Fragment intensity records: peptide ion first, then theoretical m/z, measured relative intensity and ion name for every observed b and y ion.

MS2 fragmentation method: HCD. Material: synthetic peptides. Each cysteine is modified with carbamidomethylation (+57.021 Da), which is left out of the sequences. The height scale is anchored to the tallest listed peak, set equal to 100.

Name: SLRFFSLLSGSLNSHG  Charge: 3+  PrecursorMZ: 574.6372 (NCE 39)
	[201.123] 34 = b2
	[213.098] 70 = y2
	[300.130] 48 = y3
	[357.224] 18 = b3
	[414.173] 28 = y4
	[527.257] 13 = y5
	[614.289] 16 = y6
	[651.361] 20 = b5
	[671.311] 34 = y7
	[738.393] 85 = b6
	[758.343] 69 = y8
	[851.477] 100 = b7

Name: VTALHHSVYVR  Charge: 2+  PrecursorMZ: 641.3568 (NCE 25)
	[175.119] 15 = y1
	[201.123] 12 = b2
	[272.160] 15 = b3
	[437.251] 18 = y3
	[449.238] 67 = y7++
	[505.780] 22 = y8++
	[522.303] 23 = b5
	[541.299] 43 = y9++
	[591.823] 22 = y10++
	[623.351] 36 = y5
	[659.362] 14 = b6
	[760.410] 100 = y6
	[845.463] 13 = b8
	[897.469] 50 = y7
	[1081.590] 22 = y9

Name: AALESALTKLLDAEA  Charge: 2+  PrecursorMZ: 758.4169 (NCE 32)
	[143.081] 36 = b2
	[219.098] 31 = y2
	[256.166] 100 = b3
	[290.135] 17 = y3
	[385.208] 37 = b4
	[405.162] 11 = y4
	[443.256] 9 = b9++
	[472.240] 20 = b5
	[518.246] 9 = y5
	[543.277] 43 = b6
	[613.853] 13 = b12++
	[631.330] 9 = y6
	[656.361] 27 = b7
	[757.409] 21 = b8
	[759.425] 38 = y7
	[860.472] 57 = y8
	[885.504] 17 = b9
	[973.556] 44 = y9
	[998.588] 45 = b10
	[1044.594] 28 = y10
	[1111.672] 27 = b11
	[1131.626] 54 = y11
	[1226.699] 25 = b12
	[1260.668] 29 = y12
	[1297.736] 11 = b13
	[1373.752] 4 = y13

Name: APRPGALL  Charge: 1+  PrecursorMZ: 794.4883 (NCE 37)
	[169.097] 16 = b2
	[245.186] 6 = y2
	[325.198] 100 = b3
	[470.297] 78 = y5
	[479.272] 4 = b5
	[550.310] 10 = b6
	[626.398] 21 = y6
	[663.394] 10 = b7
	[723.451] 11 = y7

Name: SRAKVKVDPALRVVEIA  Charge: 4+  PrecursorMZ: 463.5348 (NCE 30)
	[203.139] 4 = y2
	[244.140] 1 = b2
	[271.674] 1 = b5++
	[295.515] 1 = b8+++
	[327.866] 1 = b9+++
	[335.722] 8 = b6++
	[351.545] 1 = b10+++
	[385.256] 8 = b7++
	[441.274] 3 = b12+++
	[442.769] 50 = b8++
	[443.272] 23 = b4
	[474.296] 5 = b13+++
	[491.296] 1 = b9++
	[507.319] 17 = b14+++
	[512.987] 1 = y14+++
	[526.814] 2 = b10++
	[536.666] 1 = y15+++
	[542.341] 3 = b5
	[550.333] 100 = b15+++
	[583.356] 1 = b11++
	[588.028] 9 = b16+++
	[588.700] 5 = y16+++
	[661.407] 1 = b12++
	[670.436] 2 = b6
	[710.941] 1 = b13++
	[760.475] 2 = b14++
	[769.504] 1 = b7
	[824.996] 31 = b15++
	[884.531] 5 = b8

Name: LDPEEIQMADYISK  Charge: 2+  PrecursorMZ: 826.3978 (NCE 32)
	[147.113] 21 = y1
	[229.118] 23 = b2
	[234.145] 75 = y2
	[326.171] 12 = b3
	[347.229] 26 = y3
	[455.214] 9 = b4
	[510.292] 44 = y4
	[584.256] 28 = b5
	[625.319] 32 = y5
	[696.356] 52 = y6
	[697.340] 17 = b6
	[712.342] 100 = y12++
	[825.399] 5 = b7
	[827.397] 73 = y7
	[955.455] 71 = y8
	[956.439] 13 = b8
	[1068.539] 64 = y9
	[1197.582] 77 = y10
	[1326.625] 34 = y11
	[1423.677] 24 = y12
	[1538.704] 4 = y13

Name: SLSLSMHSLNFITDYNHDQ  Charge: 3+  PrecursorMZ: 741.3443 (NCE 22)
	[147.076] 1 = y1
	[201.123] 13 = b2
	[288.155] 4 = b3
	[396.151] 1 = y6++
	[399.162] 3 = y3
	[401.239] 1 = b4
	[446.675] 14 = y7++
	[478.747] 1 = b9++
	[503.217] 6 = y8++
	[513.205] 6 = y4
	[535.769] 11 = b10++
	[576.751] 3 = y9++
	[609.303] 40 = b11++
	[633.773] 1 = y10++
	[665.845] 13 = b12++
	[676.269] 11 = y5
	[716.369] 10 = b13++
	[756.371] 1 = b7
	[773.882] 3 = b14++
	[791.295] 23 = y6
	[802.360] 1 = y13++
	[855.414] 1 = b15++
	[867.881] 2 = y14++
	[892.343] 100 = y7
	[911.397] 8 = y15++
	[956.487] 4 = b9
	[967.939] 4 = y16++
	[980.965] 1 = b17++
	[1005.427] 15 = y8
	[1011.455] 37 = y17++
	[1038.478] 2 = b18++
	[1070.530] 14 = b10
	[1152.496] 3 = y9
	[1217.598] 24 = b11
	[1266.539] 2 = y10
	[1330.682] 5 = b12

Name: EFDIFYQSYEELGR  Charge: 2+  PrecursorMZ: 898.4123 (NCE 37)
	[175.119] 14 = y1
	[232.140] 18 = y2
	[277.118] 17 = b2
	[345.224] 26 = y3
	[392.145] 52 = b3
	[474.267] 22 = y4
	[505.229] 5 = b4
	[603.310] 13 = y5
	[652.298] 1 = b5
	[766.373] 20 = y6
	[853.405] 65 = y7
	[981.464] 50 = y8
	[1144.527] 100 = y9
	[1291.595] 89 = y10
	[1404.679] 10 = y11
	[1519.706] 7 = y12

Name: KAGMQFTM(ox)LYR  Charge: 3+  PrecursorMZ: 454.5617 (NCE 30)
	[175.119] 49 = y1
	[200.139] 4 = b2
	[338.182] 57 = y2
	[350.178] 5 = y5++
	[382.692] 4 = b7++
	[388.201] 21 = b4
	[451.266] 100 = y3
	[516.260] 32 = b5
	[598.302] 42 = y4
	[663.328] 20 = b6
	[699.349] 29 = y5
	[764.376] 5 = b7
	[846.418] 9 = y6

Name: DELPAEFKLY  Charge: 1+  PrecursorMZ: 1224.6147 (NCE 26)
	[245.077] 2 = b2
	[358.161] 4 = b3
	[423.260] 17 = y3
	[455.214] 2 = b4
	[526.251] 4 = b5
	[570.329] 22 = y4
	[655.293] 23 = b6
	[699.371] 7 = y5
	[802.362] 34 = b7
	[867.461] 49 = y7
	[930.457] 14 = b8
	[980.545] 16 = y8
	[1043.541] 100 = b9
	[1109.588] 9 = y9

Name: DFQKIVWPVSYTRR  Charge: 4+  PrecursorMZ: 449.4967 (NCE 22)
	[175.119] 2 = y1
	[263.103] 3 = b2
	[293.500] 15 = y7+++
	[341.685] 2 = y5++
	[355.526] 3 = y8+++
	[366.208] 1 = b6++
	[391.219] 3 = y6++
	[439.746] 100 = y7++
	[468.942] 3 = y11+++
	[511.628] 8 = y12+++
	[519.256] 3 = b4
	[532.785] 26 = y8++
	[560.651] 3 = y13+++
	[582.320] 5 = y9++
	[632.340] 9 = b5
	[638.862] 3 = y10++
	[731.409] 16 = b6
	[917.488] 2 = b7

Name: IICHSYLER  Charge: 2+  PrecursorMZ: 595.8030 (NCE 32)
	[175.119] 32 = y1
	[227.175] 20 = b2
	[304.162] 5 = y2
	[387.206] 14 = b3
	[402.704] 31 = y6++
	[417.246] 8 = y3
	[482.719] 81 = y7++
	[524.265] 3 = b4
	[539.261] 35 = y8++
	[580.309] 21 = y4
	[611.297] 2 = b5
	[667.341] 69 = y5
	[774.360] 3 = b6
	[804.400] 61 = y6
	[887.444] 2 = b7
	[964.431] 100 = y7
	[1016.487] 4 = b8
	[1077.515] 6 = y8

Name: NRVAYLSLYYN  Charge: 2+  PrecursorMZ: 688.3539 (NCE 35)
	[133.061] 33 = y1
	[271.151] 10 = b2
	[296.124] 33 = y2
	[359.206] 1 = b6++
	[370.220] 5 = b3
	[402.722] 5 = b7++
	[441.257] 14 = b4
	[604.320] 30 = b5
	[717.404] 23 = b6
	[804.436] 72 = b7
	[917.520] 100 = b8
	[1080.584] 55 = b9
	[1243.647] 2 = b10